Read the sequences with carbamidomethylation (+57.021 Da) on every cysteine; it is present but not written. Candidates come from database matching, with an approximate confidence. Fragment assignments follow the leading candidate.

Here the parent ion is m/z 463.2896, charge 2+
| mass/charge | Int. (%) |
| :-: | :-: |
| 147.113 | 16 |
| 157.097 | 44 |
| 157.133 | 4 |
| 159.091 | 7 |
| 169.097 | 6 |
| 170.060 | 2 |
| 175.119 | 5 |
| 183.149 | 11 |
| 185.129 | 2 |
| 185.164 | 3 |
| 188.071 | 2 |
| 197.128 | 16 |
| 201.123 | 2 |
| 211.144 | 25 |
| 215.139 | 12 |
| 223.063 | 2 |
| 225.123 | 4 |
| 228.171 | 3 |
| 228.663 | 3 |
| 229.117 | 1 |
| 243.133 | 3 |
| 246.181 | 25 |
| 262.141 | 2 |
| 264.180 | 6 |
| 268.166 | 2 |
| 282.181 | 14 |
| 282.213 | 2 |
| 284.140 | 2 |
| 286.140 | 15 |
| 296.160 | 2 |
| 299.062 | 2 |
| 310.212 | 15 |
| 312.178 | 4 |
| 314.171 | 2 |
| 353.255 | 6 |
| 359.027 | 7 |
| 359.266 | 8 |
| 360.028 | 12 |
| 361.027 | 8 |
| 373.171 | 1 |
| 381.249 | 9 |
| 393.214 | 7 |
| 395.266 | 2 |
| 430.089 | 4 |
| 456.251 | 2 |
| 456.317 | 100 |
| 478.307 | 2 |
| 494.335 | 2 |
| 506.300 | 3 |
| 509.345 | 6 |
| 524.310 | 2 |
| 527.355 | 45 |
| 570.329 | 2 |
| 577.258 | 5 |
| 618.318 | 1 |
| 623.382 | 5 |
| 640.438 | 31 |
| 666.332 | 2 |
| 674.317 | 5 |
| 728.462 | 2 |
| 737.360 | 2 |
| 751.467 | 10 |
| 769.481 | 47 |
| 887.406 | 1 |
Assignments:
y1+ +K 147.113
y2+ +V 246.181
y3+ +L 359.266
y4+ +P 456.317
y4++ 228.663
y5+ +A 527.355
y5++ 264.180
y6+ +I 640.438
y7+ +E 769.481
b2+ +GV 157.097
b3+ +E 286.140
y2-H2O+ 228.171
y7-H2O+ 751.467
internal IA-CO 157.133
internal AP 169.097
internal PL-CO 183.149
internal IA 185.129
internal VE-CO 201.123
internal PL 211.144
internal EI-CO 215.139
internal EI-H2O 225.123
internal VE 229.117
internal EI 243.133
internal IAP 282.181
internal EIA-H2O 296.160
internal PLV 310.212
internal EIA 314.171
internal APLV 381.249
internal IAPL 395.266
Shortlist:
1. GVEIAPLVK (firm, 99%)
Molecular formula: C43H76N10O12; Mass error: +0.2 ppm; Backbone bonds with an ion: 7 of 8; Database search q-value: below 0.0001; Protein match: Putative disulphide-isomerase (Bd1341, Q6MNB8); Protein positions: 56-64; Order not shown by the fragments: G1-V2

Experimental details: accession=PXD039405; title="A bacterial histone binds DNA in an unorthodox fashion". Sample details: organism: Bdellovibrio bacteriovorus; material: cells; extract: whole cell extract; method: Q Exactive, HCD, 120 min gradient. Enzyme: trypsin. Fragmentation mode: HCD.